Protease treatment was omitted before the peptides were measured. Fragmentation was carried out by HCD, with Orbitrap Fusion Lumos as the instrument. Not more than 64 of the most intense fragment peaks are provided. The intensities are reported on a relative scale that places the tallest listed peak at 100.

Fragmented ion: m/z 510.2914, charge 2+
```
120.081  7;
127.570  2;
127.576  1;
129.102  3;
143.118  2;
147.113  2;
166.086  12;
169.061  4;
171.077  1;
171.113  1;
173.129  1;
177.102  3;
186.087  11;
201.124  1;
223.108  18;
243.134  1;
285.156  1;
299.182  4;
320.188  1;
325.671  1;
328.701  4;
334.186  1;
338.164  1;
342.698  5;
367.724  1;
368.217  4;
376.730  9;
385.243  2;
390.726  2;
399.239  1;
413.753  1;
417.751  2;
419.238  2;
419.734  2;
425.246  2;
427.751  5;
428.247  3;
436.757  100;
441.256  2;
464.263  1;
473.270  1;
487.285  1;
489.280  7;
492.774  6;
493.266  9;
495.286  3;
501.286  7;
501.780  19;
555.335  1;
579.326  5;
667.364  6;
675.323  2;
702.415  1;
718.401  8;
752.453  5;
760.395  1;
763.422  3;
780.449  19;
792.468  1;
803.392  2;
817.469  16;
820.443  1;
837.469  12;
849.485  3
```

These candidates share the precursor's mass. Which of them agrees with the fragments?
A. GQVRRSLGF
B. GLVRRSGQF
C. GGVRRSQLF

Answer: A

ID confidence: very high, 99%
Peak annotations:
mz,ion
501.78,precursor-NH3++
780.45,b7-NH3
223.11,y2
817.47,y7-NH3
837.47,b8-NH3
166.09,y1
186.09,b2
718.40,y6-NH3
120.08,imm. F
501.29,precursor-H2O++
667.36,b6-NH3
342.70,b6++
427.75,b8++
579.33,y5
169.06,b2-NH3
299.18,b5++
368.22,y6++
143.12,internal LG-CO
419.24,b8-NH3++
417.75,y7++
441.26,b4
390.73,b7-NH3++
171.11,internal LG
285.16,b3
399.24,b7++
473.27,y8-NH3++
334.19,b6-NH3++
201.12,internal SL
173.13,internal SL-CO